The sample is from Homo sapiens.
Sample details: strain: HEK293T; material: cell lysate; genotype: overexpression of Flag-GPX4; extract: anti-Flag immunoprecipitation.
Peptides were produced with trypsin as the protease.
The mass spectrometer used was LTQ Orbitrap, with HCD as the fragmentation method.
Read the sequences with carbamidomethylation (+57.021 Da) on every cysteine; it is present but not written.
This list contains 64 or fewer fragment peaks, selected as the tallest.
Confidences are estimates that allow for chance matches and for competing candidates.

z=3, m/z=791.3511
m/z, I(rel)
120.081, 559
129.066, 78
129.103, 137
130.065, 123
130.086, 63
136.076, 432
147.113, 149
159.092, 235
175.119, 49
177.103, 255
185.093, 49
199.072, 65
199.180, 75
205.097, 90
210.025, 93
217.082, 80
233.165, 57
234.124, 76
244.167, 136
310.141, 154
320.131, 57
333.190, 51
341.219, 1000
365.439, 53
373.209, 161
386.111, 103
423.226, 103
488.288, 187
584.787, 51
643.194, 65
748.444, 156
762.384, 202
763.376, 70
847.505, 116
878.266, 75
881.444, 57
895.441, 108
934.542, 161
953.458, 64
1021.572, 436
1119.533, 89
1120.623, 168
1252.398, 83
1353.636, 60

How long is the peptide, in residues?
21 residues in total.

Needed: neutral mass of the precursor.
Neutral mass: 2371.031 Da; formula: (m/z − 1.00728) × 3.

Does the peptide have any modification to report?
No, nothing to report.

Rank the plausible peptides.
ECNPCGCTGSEVSSVFIFPPK - 0.99

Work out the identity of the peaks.
120.081 imm. F; 129.103 y1-H2O; 130.086 y1-NH3; 147.113 y1; 199.072 int(SE-H2O); 217.082 int(SE); 244.167 y2; 341.219 y3; 373.209 int(VSSV); 386.111 b3-H2O; 488.288 y4; 643.194 b5-H2O; 748.444 y6; 847.505 y7; 878.266 b7; 934.542 y8; 1021.572 y9; 1252.398 b11